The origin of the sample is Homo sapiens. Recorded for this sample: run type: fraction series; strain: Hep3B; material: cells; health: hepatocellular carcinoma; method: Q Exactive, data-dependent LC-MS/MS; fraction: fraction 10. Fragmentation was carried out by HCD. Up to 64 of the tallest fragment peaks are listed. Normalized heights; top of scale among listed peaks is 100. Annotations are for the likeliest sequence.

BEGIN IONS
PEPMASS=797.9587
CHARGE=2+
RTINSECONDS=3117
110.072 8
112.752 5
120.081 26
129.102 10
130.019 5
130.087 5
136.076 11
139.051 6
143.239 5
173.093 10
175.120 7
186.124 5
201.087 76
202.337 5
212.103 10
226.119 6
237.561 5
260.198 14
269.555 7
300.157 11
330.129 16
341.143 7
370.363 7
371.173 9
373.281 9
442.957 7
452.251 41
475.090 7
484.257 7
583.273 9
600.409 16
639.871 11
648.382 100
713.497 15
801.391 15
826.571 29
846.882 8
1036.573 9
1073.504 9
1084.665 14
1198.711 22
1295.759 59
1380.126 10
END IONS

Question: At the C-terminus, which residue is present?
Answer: Lysine, symbol K.

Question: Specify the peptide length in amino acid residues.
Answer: The peptide is 14 residues long.

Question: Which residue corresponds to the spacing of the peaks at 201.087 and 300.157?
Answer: The residue mass of valine (V) is 99.068, which matches the gap of 99.070.

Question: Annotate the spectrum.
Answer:
  129.102 y1-18
  130.087 y1-17
  173.093 a2
  201.087 b2
  212.103 PN internal
  260.198 y2
  300.157 b3
  341.143 PNE internal
  373.281 y3
  583.273 PNEEL internal
  600.409 y5
  639.871 y11-17(2+)
  648.382 y11(2+)
  713.497 y6
  826.571 y7
  1084.665 y9
  1198.711 y10
  1295.759 y11

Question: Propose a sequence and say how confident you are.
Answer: AEVPNEELINLLLK (99%)